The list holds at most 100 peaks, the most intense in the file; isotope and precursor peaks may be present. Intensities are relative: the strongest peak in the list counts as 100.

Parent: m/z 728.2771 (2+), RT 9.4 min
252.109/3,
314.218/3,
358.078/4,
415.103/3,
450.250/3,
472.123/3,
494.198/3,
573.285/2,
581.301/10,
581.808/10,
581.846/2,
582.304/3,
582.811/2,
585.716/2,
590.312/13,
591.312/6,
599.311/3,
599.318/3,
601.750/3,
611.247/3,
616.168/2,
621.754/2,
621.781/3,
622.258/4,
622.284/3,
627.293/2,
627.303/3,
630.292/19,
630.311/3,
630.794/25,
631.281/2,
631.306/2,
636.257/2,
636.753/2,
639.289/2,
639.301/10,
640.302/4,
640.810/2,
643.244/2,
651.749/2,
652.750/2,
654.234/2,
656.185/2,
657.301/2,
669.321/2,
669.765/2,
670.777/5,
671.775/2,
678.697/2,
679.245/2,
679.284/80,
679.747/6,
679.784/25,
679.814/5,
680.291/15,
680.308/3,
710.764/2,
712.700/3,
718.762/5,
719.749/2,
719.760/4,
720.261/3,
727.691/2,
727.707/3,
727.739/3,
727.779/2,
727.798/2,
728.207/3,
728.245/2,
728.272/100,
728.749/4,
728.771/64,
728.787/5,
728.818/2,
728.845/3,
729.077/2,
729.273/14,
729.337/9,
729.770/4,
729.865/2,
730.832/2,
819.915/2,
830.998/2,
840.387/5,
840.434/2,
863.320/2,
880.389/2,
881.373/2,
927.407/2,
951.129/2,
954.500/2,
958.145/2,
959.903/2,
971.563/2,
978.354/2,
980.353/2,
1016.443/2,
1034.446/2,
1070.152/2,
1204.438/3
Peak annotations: 669.321 y6 | 840.387 y9 | 927.407 y10 | 358.078 b3 | 415.103 b4 | 472.123 b5 | 616.168 b7 | 679.284 precursor-H3PO4++ | 679.784 precursor-H3PO4++ isotope | 680.291 precursor-H3PO4++ 2nd isotope
Ranking:
#1 GGY[+79.9663]GGGSGGGSSYQGK, probability 45%

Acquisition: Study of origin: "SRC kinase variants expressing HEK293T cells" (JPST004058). Sample source (organism): Homo sapiens. The sample: strain: HEK293T; material: cell lysate; extract: TiO2 phosphopeptide enrichment. The enzyme used for digestion was trypsin.